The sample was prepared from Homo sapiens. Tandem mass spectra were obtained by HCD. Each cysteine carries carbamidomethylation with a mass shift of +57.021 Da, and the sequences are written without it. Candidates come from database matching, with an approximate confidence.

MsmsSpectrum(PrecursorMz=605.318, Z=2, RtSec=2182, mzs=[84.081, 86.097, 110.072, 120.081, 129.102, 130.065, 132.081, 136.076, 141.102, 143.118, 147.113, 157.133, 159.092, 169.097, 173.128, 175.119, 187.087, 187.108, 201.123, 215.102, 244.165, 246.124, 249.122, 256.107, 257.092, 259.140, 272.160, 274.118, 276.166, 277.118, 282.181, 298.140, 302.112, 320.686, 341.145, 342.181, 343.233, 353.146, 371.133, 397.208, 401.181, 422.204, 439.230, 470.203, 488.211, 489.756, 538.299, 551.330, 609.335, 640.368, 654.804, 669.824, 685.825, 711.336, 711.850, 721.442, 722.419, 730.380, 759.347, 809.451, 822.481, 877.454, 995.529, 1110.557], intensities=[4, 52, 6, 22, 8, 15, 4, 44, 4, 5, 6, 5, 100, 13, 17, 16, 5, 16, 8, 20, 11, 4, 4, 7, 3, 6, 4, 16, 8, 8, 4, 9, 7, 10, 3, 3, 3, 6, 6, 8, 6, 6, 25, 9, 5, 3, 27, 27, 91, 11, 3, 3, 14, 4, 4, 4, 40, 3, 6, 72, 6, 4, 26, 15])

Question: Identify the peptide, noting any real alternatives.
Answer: VDWSIAVYTR
P(correct): 0.99

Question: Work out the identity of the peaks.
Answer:
y1: 175.119
y2: 276.166
y3: 439.230
y4: 538.299
y5: 609.335
y6: 722.419
y7: 809.451
y8: 995.529
y9: 1110.557
b2: 215.102
b3: 401.181
b4: 488.211
y2-NH3: 259.140
y3-NH3: 422.204
y8-NH3 2+: 489.756
b4-H2O: 470.203
a2: 187.108
int(SI-CO): 173.128
int(SI): 201.123
int(WS-CO): 246.124
int(WS-H2O): 256.107
int(SIA): 272.160
int(WS): 274.118
int(DW): 302.112
L/I immonium: 86.097
Y immonium: 136.076
W immonium: 159.092

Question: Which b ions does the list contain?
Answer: b2, b3 and b4.